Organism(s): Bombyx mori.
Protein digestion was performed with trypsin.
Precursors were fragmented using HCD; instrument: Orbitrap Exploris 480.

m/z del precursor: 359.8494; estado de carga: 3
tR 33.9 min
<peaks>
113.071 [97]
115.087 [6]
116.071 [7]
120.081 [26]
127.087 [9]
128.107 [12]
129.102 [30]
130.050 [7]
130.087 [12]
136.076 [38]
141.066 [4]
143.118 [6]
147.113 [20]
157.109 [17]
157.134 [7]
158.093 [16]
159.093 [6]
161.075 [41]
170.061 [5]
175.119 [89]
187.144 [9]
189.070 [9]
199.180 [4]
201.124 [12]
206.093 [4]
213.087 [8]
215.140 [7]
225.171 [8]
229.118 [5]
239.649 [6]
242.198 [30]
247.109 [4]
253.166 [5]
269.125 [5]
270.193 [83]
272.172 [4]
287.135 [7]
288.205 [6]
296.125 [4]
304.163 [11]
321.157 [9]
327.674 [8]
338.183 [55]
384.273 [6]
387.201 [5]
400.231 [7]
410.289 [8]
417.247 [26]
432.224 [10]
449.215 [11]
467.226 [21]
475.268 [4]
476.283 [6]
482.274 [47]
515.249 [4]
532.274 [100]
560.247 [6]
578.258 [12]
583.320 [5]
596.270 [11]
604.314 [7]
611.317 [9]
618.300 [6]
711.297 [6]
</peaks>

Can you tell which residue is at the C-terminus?
Residue: arginine (R).

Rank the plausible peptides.
RLPDEEYR, secure, 99%

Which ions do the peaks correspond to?
127.087  b2-17(2+)
136.076  imm(Y)
157.109  y1-18
158.093  y1-17
175.119  y1
213.087  PD internal
242.198  a2
253.166  b2-17
270.193  b2
321.157  y2-17
338.183  y2
449.215  y3-18
467.226  y3
482.274  b4
578.258  y4-18
583.320  a5
596.270  y4
611.317  b5
711.297  y5

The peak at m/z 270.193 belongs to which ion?
The identity of the m/z 270.193 peak is b2: the first 2 residues (RL), charge 1+.